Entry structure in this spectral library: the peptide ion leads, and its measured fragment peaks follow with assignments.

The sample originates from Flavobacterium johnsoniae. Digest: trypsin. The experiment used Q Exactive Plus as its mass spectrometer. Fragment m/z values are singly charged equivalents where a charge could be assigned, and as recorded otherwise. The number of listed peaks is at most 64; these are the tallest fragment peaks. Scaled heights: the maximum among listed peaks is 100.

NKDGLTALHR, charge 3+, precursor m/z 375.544
mz=84.045 int=2
mz=84.082 int=7 "K-NH3 immonium"
mz=86.097 int=21 "L/I immonium"
mz=87.056 int=3 "a1+"
mz=88.040 int=4 "D immonium"
mz=91.058 int=29
mz=92.057 int=2
mz=93.055 int=15
mz=110.072 int=2 "H immonium"
mz=129.103 int=8
mz=136.076 int=12
mz=143.118 int=1
mz=147.113 int=3
mz=152.144 int=1
mz=155.107 int=3
mz=156.593 int=2 "y2++"
mz=175.119 int=10 "y1+"
mz=209.093 int=3
mz=213.135 int=3 "y3++"
mz=221.154 int=4
mz=226.119 int=1 "b2-NH3+"
mz=243.147 int=2 "b2+"
mz=248.654 int=3 "y4++"
mz=249.159 int=2
mz=254.112 int=3
mz=272.973 int=3
mz=285.011 int=2
mz=286.010 int=3
mz=287.006 int=40
mz=289.004 int=34
mz=299.177 int=2 "y5++"
mz=305.018 int=6
mz=307.016 int=5
mz=312.178 int=14 "y2+"
mz=340.859 int=2
mz=343.035 int=2
mz=357.067 int=78
mz=359.066 int=100
mz=369.866 int=1 "precursor-NH3+++"
mz=415.194 int=1 "b4+"
mz=425.262 int=12 "y3+"
mz=458.225 int=1
mz=476.235 int=3
mz=496.301 int=13 "y4+"
mz=528.281 int=2 "b5+"
mz=589.321 int=4
mz=597.350 int=7 "y5+"
mz=629.332 int=1 "b6+"
mz=767.452 int=1 "y7+"
mz=840.053 int=1
ID confidence: very high

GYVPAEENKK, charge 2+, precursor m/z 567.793
mz=83.835 int=1
mz=84.081 int=1 "K-NH3 immonium"
mz=116.777 int=1
mz=129.102 int=4 "y1-H2O+"
mz=136.076 int=2 "Y immonium"
mz=169.611 int=1
mz=193.098 int=14 "a2+"
mz=221.092 int=32 "b2+"
mz=224.658 int=1
mz=241.186 int=1
mz=267.870 int=1
mz=275.138 int=1
mz=298.137 int=1 "int PAE"
mz=320.161 int=4 "b3+"
mz=389.251 int=3 "y3+"
mz=427.185 int=2 "int PAEE"
mz=457.752 int=5 "y8++"
mz=512.051 int=9
mz=529.227 int=2
mz=535.259 int=4
mz=538.272 int=2
mz=541.224 int=2 "int PAEEN"
mz=548.652 int=1
mz=619.726 int=3
mz=647.334 int=4 "y5+"
mz=668.429 int=2
mz=669.321 int=4 "int PAEENK"
mz=718.377 int=3 "y6+"
mz=720.296 int=2
mz=738.424 int=1
mz=815.426 int=100 "y7+"
mz=1134.563 int=34
ID confidence: very high